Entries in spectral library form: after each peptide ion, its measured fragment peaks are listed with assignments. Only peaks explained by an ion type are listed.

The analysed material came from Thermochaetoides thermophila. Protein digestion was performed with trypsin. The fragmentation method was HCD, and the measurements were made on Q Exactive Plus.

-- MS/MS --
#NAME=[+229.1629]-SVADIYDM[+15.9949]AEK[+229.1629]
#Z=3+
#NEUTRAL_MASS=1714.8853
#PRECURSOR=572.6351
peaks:
Peak: 136.075, Intensity: 37 "Imm-Y"
Peak: 219.079, Intensity: 3 "internal M[+15.9949]A"
Peak: 230.170, Intensity: 21 "intact tag"
Peak: 263.069, Intensity: 8 "internal DM[+15.9949]"
Peak: 279.096, Intensity: 9 "internal YD"
Peak: 317.201, Intensity: 3 "b1"
Peak: 376.275, Intensity: 43 "y1"
Peak: 416.269, Intensity: 5 "b2"
Peak: 426.132, Intensity: 5 "internal YDM[+15.9949]"
Peak: 487.306, Intensity: 13 "b3"
Peak: 505.317, Intensity: 43 "y2"
Peak: 551.301, Intensity: 10 "parent-CH4SO+++"
Peak: 558.344, Intensity: 3 "y3-H2O"
Peak: 576.354, Intensity: 46 "y3"
Peak: 602.333, Intensity: 100 "b4"
Peak: 659.392, Intensity: 9 "y4-CH4SO"
Peak: 687.424, Intensity: 4 "a5"
Peak: 715.417, Intensity: 63 "b5"
Peak: 723.390, Intensity: 6 "y4"
Peak: 774.418, Intensity: 16 "y5-CH4SO"
Peak: 838.415, Intensity: 8 "y5"
Peak: 850.488, Intensity: 3 "a6"
Peak: 878.481, Intensity: 12 "b6"
Peak: 937.481, Intensity: 3 "y6-CH4SO"
Peak: 993.508, Intensity: 25 "b7"
Confidence: 0.99

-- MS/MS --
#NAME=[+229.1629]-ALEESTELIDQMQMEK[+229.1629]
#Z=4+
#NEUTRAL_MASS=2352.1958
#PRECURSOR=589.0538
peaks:
Peak: 102.055, Intensity: 15 "Imm-E"
Peak: 104.053, Intensity: 26 "Imm-M"
Peak: 229.118, Intensity: 16 "internal ID"
Peak: 230.170, Intensity: 34 "intact tag"
Peak: 244.092, Intensity: 22 "internal DQ"
Peak: 260.105, Intensity: 9 "internal QM"
Peak: 357.176, Intensity: 16 "internal IDQ"
Peak: 376.274, Intensity: 100 "y1"
Peak: 414.290, Intensity: 17 "b2"
Peak: 487.310, Intensity: 10 "y2-H2O"
Peak: 505.317, Intensity: 85 "y2"
Peak: 543.332, Intensity: 53 "b3"
Peak: 636.360, Intensity: 100 "y3"
Peak: 672.374, Intensity: 57 "b4"
Peak: 741.397, Intensity: 27 "b5-H2O"
Peak: 759.406, Intensity: 32 "b5"
Peak: 764.423, Intensity: 41 "y4"
Peak: 842.445, Intensity: 28 "b6-H2O"
Peak: 860.455, Intensity: 15 "b6"
Peak: 895.458, Intensity: 21 "y5"
Peak: 971.491, Intensity: 11 "b7-H2O"
Peak: 989.497, Intensity: 67 "b7"
Peak: 1102.584, Intensity: 23 "b8"
Peak: 1138.544, Intensity: 14 "y7"
Confidence: 0.99